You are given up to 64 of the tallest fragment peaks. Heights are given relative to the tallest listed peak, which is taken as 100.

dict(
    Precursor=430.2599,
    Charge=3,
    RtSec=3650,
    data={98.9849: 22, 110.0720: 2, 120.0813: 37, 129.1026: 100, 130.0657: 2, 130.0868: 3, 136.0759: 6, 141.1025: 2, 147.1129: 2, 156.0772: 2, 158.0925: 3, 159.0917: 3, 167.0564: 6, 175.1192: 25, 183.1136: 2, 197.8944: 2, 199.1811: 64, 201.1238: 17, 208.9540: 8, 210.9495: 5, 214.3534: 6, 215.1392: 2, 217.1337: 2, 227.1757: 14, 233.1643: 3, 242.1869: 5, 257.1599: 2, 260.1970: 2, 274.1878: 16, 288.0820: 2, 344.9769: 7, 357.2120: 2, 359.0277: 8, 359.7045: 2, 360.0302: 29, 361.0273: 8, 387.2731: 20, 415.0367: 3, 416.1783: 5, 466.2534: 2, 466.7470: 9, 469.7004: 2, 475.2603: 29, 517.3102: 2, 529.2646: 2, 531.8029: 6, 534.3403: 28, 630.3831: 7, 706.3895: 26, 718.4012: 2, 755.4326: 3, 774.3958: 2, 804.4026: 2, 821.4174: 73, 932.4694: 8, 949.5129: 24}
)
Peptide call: LLIKDGDFLVR
Match confidence: 99%
Also possible: nothing close
Modifications: none
Chemical formula: C60H101N15O16
Monoisotopic mass: 1287.7551 Da
Precursor error: +2.2 ppm
Share of listed intensity explained: 59%
Bonds covered: 8 of 10
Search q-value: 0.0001
Protein match: SHC-transforming protein 1 (DPMN_115168, A0A9D4QTI0)
Fragment annotation: immonium F 120.0813; y1-NH3 158.0925; y1 175.1192; a2 199.1811; b2 227.1757; int. IK 242.1869; y2-NH3 257.1599; y2 274.1878; int. DGD 288.0820; int. IKD 357.2120; y3 387.2731; int. KDGD 416.1783; y8-H2O++ 466.2534; y8-NH3++ 466.7470; y8++ 475.2603; y4-NH3 517.3102; y9++ 531.8029; y4 534.3403; y6 706.3895; b7 755.4326; y7 821.4174; y8 949.5129

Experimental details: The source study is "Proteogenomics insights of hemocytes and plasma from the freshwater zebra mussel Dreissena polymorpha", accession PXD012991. The sample analysed here came from Dreissena polymorpha. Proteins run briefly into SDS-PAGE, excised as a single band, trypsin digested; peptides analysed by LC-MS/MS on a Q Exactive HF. The digest was prepared with trypsin.